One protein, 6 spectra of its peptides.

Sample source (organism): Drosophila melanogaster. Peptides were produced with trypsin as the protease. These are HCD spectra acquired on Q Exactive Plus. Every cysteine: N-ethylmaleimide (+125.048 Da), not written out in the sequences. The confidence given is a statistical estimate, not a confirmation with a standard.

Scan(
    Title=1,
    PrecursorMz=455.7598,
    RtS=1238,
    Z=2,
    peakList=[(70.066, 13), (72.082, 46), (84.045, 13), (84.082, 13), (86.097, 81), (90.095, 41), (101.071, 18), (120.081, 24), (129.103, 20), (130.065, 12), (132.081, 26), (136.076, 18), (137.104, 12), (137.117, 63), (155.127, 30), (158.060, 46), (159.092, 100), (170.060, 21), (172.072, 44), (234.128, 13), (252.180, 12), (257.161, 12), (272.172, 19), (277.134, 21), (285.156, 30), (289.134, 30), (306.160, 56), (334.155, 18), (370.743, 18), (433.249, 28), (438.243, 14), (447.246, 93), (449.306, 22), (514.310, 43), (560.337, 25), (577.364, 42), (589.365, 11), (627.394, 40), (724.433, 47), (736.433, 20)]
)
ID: WFQGTK(+8)K(+8) [0.99]
Ions assigned:
immonium Q-NH3 84.045
immonium Q 101.071
immonium F 120.081
y1-H2O+ 137.117
y1+ 155.127
immonium W 159.092
a2+ 306.160
b2+ 334.155
precursor-NH3++ 447.246
y4+ 449.306
y5-NH3+ 560.337
y5+ 577.364
y6+ 724.433

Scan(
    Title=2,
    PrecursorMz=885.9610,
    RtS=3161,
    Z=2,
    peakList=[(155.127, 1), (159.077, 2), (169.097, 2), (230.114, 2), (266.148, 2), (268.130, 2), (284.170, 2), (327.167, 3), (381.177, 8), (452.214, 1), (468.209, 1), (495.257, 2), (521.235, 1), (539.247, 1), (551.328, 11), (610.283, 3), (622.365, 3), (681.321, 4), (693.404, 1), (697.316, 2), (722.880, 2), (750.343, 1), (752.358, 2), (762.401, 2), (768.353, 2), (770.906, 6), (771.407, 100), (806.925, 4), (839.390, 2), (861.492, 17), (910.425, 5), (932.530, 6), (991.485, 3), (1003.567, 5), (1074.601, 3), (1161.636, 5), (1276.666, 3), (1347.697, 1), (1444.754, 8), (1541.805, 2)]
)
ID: SAAPPADSAAAPAAAPAVEK(+8) [0.99]
Ions assigned:
y1+ 155.127
b2+ 159.077
internal AP 169.097
b3+ 230.114
internal APP 266.148
y2+ 284.170
b4+ 327.167
internal PPAD 381.177
internal PPADS 468.209
b6+ 495.257
internal PPADSA 539.247
y5+ 551.328
b7+ 610.283
y6+ 622.365
y7+ 693.404
b8+ 697.316
y16++ 722.880
b9-H2O+ 750.343
y17-H2O++ 762.401
b9+ 768.353
y17++ 771.407
y18++ 806.925
b10+ 839.390
y9+ 861.492
b11+ 910.425
y10+ 932.530
y11+ 1003.567
y12+ 1074.601
y13+ 1161.636
y14+ 1276.666
y15+ 1347.697
y16+ 1444.754
y17+ 1541.805

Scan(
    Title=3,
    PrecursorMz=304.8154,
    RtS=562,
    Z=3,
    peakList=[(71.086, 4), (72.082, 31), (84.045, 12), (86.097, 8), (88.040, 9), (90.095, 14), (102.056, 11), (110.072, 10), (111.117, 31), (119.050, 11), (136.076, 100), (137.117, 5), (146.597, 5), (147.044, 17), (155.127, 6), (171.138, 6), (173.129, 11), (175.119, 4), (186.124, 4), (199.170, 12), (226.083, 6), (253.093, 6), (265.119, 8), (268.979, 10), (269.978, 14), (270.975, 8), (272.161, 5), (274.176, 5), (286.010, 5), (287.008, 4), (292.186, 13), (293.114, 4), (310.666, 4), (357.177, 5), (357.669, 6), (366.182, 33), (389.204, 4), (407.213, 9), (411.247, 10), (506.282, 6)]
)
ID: YENVDHK(+8) [0.99]
Ions assigned:
immonium V 72.082
immonium E-H2O 84.045
immonium D 88.040
immonium E 102.056
immonium H 110.072
immonium Y 136.076
y1-H2O+ 137.117
y2++ 146.597
y1+ 155.127
internal DH 253.093
a2+ 265.119
y2-H2O+ 274.176
y2+ 292.186
b2+ 293.114
y5++ 310.666
y6-H2O++ 366.182
y3-H2O+ 389.204
y3+ 407.213
y4+ 506.282

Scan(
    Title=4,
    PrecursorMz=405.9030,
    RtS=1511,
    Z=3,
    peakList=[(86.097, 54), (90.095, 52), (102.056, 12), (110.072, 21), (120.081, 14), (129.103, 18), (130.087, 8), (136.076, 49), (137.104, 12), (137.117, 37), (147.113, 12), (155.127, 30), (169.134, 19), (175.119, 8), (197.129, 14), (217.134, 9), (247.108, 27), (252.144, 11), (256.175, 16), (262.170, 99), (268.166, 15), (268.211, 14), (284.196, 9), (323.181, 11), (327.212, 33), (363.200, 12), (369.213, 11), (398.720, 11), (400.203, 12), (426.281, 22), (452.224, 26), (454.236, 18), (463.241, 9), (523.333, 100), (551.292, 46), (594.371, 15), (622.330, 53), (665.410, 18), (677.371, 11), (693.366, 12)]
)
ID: K(+8)DEAVAAPVATK(+8) [0.99]
Ions assigned:
immonium E 102.056
y1-H2O+ 137.117
y1+ 155.127
internal PV-CO 169.134
internal PV 197.129
b2+ 252.144
y2+ 256.175
y5++ 262.170
internal APV 268.166
y3+ 327.212
internal PVAT 369.213
y4+ 426.281
b4+ 452.224
y5+ 523.333
b5+ 551.292
y6+ 594.371
b6+ 622.330
y7+ 665.410
b7+ 693.366

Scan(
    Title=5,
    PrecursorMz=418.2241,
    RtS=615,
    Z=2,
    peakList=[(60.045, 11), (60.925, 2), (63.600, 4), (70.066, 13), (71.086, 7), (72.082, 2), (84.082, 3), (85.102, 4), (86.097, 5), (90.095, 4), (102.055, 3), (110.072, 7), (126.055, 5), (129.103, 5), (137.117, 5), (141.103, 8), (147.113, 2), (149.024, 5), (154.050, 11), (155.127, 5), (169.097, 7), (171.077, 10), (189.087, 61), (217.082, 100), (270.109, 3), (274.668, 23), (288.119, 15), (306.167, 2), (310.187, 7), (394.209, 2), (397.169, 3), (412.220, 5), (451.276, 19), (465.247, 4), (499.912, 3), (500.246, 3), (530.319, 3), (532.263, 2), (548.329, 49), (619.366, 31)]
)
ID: SEAPPAQK(+8) [0.95]
Ions assigned:
a1+ 60.045
immonium P 70.066
immonium E 102.055
y1-H2O+ 137.117
internal AP-CO 141.103
y1+ 155.127
internal AP 169.097
a2+ 189.087
b2+ 217.082
b3-H2O+ 270.109
y5++ 274.668
b3+ 288.119
y6++ 310.187
internal PPAQ 394.209
y4+ 451.276
y5+ 548.329
y6+ 619.366

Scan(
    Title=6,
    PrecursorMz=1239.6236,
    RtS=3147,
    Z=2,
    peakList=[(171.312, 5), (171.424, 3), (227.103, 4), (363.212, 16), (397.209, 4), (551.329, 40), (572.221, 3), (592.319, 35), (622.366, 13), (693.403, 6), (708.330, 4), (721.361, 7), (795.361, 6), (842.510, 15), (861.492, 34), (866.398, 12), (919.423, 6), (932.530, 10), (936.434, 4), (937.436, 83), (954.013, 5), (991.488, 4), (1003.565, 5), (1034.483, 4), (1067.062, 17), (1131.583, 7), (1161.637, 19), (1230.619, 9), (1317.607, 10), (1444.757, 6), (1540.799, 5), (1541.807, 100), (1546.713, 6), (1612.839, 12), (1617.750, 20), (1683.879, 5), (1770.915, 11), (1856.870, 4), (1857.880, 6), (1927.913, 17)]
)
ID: SEEPEK(+8)SAAPPADSAAAPAAAPAVEK(+8) [0.99]
Ions assigned:
internal EP 227.103
internal PEK(+8) 363.212
internal PAVE 397.209
y5+ 551.329
b5+ 572.221
internal PEK(+8)SAA 592.319
y6+ 622.366
y7+ 693.403
b6+ 708.330
b7+ 795.361
y9+ 861.492
b8+ 866.398
b9-H2O+ 919.423
y10+ 932.530
b9+ 937.436
y21++ 954.013
y11+ 1003.565
b10+ 1034.483
y23++ 1067.062
y24++ 1131.583
y13+ 1161.637
precursor-H2O++ 1230.619
b13+ 1317.607
y16+ 1444.757
y17+ 1541.807
b16+ 1546.713
y18+ 1612.839
b17+ 1617.750
y19+ 1683.879
y20+ 1770.915
b20+ 1856.870
b20+ M+1 1857.880
b21+ 1927.913

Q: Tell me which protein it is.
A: Failed axon connections (fax, Q95RI5).

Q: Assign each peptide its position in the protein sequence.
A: SEEPEKSAAPPADSAAAPAAAPAVEK (22-47), SAAPPADSAAAPAAAPAVEK (28-47), KDEAVAAPVATK (74-85), SEAPPAQK (86-93), YENVDHK (138-144), WFQGTKK (253-259).

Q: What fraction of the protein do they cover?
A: Of 418 residues, they cover 60 (14%).